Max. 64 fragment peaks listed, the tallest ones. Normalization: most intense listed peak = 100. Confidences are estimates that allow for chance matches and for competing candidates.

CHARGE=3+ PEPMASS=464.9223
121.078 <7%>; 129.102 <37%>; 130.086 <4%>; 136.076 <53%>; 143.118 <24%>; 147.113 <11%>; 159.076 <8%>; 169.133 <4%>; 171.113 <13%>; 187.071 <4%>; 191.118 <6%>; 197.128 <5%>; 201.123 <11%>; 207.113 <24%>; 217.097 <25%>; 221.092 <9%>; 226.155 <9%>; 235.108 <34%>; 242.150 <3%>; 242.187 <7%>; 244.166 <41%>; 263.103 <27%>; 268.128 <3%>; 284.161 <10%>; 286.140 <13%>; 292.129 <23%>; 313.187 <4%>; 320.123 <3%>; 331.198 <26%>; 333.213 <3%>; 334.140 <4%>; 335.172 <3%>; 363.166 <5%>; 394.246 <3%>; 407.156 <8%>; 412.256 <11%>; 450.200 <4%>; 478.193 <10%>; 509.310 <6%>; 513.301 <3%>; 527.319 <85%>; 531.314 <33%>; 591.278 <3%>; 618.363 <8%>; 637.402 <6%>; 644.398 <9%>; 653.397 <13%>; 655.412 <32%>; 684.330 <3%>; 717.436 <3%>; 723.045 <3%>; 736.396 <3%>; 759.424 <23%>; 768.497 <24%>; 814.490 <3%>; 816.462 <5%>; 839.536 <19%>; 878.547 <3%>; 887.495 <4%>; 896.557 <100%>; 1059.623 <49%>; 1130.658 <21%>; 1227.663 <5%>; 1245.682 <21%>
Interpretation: FDAYGALKPVSPK
ID confidence: very strong
Modified residues: none
Precursor error: +0.1 ppm
Explained intensity: 73%
Bonds covered: 11 of 12
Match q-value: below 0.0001
Fragment assignments: 129.102 y1-18, 130.086 y1-17, 136.076 immonium Y, 147.113 y1, 159.076 int(DA-28), 169.133 int(PV-28), 187.071 int(DA), 197.128 int(PV), 221.092 int(YG), 226.155 y2-18, 235.108 a2, 242.150 int(GAL), 242.187 int(LK), 244.166 y2, 263.103 b2, 284.161 int(PVS), 292.129 int(AYG), 313.187 y3-18, 331.198 y3, 334.140 b3, 363.166 int(AYGA), 407.156 int(DAYG), 412.256 y4-18, 509.310 y5-18, 527.319 y5, 637.402 y6-18, 655.412 y6, 768.497 y7, 839.536 y8, 878.547 y9-18, 896.557 y9, 1059.623 y10, 1130.658 y11, 1227.663 y12-18, 1245.682 y12
Apparently also in the isolation window: GLDLPTSVK, 2+, precursor 465.27. Ions: 171.113 b2, 286.140 b3, 333.213 y3, 531.314 y5, 644.398 y6, 759.424 y7

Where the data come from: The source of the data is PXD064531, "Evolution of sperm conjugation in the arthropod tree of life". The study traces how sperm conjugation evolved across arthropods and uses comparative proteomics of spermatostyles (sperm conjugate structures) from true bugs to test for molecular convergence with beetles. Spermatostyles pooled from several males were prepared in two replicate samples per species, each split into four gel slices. Conditions of this sample: organism: Cuerna striata; material: spermatostyles (pooled from several males); extract: SDS-PAGE gel slice, in-gel tryptic digest; fraction: gel slice 2. The digestion used trypsin. Note that the instrument was Orbitrap Fusion Lumos.